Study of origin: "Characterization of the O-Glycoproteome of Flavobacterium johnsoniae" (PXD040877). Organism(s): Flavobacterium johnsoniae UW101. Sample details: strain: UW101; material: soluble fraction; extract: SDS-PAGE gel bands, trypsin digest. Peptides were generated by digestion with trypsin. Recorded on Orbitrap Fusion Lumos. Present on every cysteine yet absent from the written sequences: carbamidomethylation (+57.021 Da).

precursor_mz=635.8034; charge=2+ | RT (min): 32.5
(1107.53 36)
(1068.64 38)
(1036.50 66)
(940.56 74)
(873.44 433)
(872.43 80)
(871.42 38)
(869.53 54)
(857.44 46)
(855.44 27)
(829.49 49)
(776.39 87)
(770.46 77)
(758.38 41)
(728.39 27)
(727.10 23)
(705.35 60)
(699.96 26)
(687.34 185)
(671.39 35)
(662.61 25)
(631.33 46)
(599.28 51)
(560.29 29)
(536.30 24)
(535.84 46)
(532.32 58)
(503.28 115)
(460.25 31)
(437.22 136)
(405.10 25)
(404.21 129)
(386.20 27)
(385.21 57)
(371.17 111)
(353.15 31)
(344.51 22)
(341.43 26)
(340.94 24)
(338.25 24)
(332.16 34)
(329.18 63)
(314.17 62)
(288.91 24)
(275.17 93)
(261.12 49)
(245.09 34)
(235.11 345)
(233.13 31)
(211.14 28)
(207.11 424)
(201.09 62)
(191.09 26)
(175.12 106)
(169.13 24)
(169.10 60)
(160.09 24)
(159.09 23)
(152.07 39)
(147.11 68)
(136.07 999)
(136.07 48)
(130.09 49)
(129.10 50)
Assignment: YAYPAW(+15.99)VEGAK - 90%
Formula: C61H83N13O17 | Monoisotopic mass: 1269.6030 Da | Precursor error: -8.4 ppm | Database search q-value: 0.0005 | From protein: Dipeptidyl-peptidase (Fjoh_0416, A5FMW8) | Residues: 287-297 | Neutral mass: 1269.592 Da | Residues whose order the peaks leave open: Y1-A2, G9-A10
Ions assigned: 147.11 is y1, 275.17 is y3, 404.21 is y4, 503.28 is y5, 705.35 is y6, 776.39 is y7, 873.44 is y8, 437.22 is y8(2+), 1036.50 is y9, 235.11 is b2, 129.10 is y1-H2O, 130.09 is y1-NH3, 386.20 is y4-H2O, 687.34 is y6-H2O, 758.38 is y7-H2O, 855.44 is y8-H2O, 207.11 is a2, 169.10 is PA internal, 233.13 is YP-CO internal, 261.12 is YP internal, 332.16 is AYP internal, 371.17 is PAW(+15.99) internal, 599.28 is PAW(+15.99)VE internal, 136.07 is imm Y, 159.09 is imm W